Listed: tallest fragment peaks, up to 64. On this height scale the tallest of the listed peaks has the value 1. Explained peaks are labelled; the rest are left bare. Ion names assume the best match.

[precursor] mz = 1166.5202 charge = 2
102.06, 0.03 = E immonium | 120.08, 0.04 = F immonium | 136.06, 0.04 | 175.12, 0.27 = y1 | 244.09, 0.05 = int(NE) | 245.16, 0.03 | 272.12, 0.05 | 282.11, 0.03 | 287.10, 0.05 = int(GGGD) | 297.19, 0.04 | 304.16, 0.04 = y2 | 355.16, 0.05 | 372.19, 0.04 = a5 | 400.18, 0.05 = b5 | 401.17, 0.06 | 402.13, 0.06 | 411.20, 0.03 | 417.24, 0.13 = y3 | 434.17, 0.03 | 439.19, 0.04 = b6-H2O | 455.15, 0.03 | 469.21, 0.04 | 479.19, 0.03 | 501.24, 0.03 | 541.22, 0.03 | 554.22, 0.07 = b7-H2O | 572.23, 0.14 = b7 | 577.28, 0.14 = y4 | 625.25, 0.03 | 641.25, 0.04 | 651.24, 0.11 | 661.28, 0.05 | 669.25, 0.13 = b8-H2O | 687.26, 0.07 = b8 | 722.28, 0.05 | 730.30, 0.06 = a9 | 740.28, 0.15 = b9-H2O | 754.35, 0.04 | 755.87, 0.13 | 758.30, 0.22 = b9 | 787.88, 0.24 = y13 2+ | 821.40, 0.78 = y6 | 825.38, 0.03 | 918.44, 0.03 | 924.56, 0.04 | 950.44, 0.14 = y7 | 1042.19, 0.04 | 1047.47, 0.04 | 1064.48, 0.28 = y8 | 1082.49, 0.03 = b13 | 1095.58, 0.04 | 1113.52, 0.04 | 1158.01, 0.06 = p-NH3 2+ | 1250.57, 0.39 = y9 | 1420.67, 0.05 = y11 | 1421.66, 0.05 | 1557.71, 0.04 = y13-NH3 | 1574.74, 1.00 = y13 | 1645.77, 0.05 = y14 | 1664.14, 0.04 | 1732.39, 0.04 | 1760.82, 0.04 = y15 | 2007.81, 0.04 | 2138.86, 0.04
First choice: N(+0.98)GLGGGDDAPGGLWNEPFC(+57.02)LER
Reliability: 0.99
Molecular formula: C100H146N28O35S; Theoretical neutral mass: 2331.0226 Da; Mass error: +1.4 ppm; Bond coverage: 13 of 21; From protein: Non-lysosomal glucosylceramidase (GBA2, Q9HCG7); Residues: 293-314; Taxon: Homo sapiens; Observed mass: 2331.026 Da; Residues the ladder does not order: N1-G5, G6-D7, P10-G11, G12-L13, P17-F18

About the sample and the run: The biological material was derived from Homo sapiens. Proteins were subjected to digestion with trypsin. Precursor fragmentation: HCD.